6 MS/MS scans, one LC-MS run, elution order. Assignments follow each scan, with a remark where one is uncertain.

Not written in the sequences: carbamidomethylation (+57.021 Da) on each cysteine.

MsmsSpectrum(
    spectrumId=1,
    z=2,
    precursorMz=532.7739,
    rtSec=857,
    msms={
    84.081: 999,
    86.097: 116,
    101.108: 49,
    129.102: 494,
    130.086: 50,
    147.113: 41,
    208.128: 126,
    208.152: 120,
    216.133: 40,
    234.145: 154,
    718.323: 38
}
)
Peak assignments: 147.113 (y1+ +K), 234.145 (y2+ +S), 718.323 (b7+), 129.102 (y1-H2O+), 130.086 (y1-NH3+), 216.133 (y2-H2O+), 101.108 (a1+), 84.081 (imm(K-NH3)), 86.097 (imm(L/I))
Call: KAGENSMLSK
P(correct): 0.90
Monoisotopic mass: 1063.5332 Da
Cleavages seen: 3 of 9

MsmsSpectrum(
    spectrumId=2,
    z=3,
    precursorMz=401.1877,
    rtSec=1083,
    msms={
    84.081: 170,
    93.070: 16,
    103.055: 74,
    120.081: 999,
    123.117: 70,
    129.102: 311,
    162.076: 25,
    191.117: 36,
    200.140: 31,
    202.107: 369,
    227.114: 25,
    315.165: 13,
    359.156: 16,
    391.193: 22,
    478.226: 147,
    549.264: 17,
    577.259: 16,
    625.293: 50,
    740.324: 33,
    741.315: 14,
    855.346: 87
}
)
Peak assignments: 200.140 (b2+ +KA), 129.102 (y1-H2O+), 84.081 (imm(K-NH3))
Call: KAPCEHATCK
P(correct): 0.30
Close rivals: anything else, probability 0.70

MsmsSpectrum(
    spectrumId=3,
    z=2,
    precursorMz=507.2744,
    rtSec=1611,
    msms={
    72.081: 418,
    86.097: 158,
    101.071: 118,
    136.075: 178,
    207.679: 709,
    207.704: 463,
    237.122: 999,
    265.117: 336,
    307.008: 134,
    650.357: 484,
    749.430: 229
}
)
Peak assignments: 650.357 (y5+), 749.430 (y6+ +V), 265.117 (b2+ +TY), 237.122 (a2+), 72.081 (imm(V)), 101.071 (imm(Q)), 136.075 (imm(Y))
Call: TYVTVQFR
P(correct): 0.90
Monoisotopic mass: 1012.5342 Da
Cleavages seen: 2 of 7

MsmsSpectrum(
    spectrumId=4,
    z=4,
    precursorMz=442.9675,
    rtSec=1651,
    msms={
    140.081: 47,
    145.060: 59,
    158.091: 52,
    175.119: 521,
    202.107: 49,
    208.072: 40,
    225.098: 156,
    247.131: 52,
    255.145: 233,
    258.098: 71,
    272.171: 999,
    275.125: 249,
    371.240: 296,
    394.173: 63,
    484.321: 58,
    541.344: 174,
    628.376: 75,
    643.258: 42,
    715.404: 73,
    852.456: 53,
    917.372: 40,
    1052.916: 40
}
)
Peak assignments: none made
Call: unassigned

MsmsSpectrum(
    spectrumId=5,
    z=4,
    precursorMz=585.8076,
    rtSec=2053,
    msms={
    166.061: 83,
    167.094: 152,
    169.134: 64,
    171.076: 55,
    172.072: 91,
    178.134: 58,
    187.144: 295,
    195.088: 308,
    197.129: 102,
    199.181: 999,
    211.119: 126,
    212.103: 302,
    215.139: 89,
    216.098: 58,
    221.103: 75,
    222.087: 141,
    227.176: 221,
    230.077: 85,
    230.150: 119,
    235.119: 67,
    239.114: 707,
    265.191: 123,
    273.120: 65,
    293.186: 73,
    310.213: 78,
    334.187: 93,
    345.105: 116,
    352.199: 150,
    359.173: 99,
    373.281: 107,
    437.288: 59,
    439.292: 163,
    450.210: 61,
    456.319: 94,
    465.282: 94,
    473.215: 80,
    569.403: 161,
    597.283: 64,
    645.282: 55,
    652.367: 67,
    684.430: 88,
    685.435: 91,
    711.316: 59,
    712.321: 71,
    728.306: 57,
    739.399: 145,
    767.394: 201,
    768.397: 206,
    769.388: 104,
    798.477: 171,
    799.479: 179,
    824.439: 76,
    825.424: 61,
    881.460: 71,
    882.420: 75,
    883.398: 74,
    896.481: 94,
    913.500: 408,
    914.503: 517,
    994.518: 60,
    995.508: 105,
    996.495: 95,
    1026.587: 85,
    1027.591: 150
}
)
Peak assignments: none made
Call: unidentified

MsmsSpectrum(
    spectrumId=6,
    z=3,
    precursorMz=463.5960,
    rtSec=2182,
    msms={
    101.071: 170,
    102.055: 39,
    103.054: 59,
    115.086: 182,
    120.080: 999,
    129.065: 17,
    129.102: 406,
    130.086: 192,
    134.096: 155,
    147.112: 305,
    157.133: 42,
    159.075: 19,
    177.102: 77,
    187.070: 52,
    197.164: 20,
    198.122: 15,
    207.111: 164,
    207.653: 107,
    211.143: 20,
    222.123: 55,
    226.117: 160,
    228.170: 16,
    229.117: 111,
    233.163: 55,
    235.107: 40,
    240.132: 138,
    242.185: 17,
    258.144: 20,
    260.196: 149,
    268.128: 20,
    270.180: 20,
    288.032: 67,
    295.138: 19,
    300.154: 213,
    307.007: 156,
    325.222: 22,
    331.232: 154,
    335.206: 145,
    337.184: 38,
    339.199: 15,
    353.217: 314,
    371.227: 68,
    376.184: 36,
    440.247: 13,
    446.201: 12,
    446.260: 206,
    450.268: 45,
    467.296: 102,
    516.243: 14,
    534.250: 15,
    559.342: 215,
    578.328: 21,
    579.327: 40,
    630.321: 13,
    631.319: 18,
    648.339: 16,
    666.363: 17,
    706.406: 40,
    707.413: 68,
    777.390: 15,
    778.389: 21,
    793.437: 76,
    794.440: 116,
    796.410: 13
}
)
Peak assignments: none made
Call: not identified

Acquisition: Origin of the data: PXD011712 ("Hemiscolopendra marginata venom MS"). The sample derives from Hemiscolopendra marginata. Conditions of this sample: material: whole venom; treatment: spiked with E. coli protein standards. The digest was prepared with trypsin. Data acquired on Q Exactive.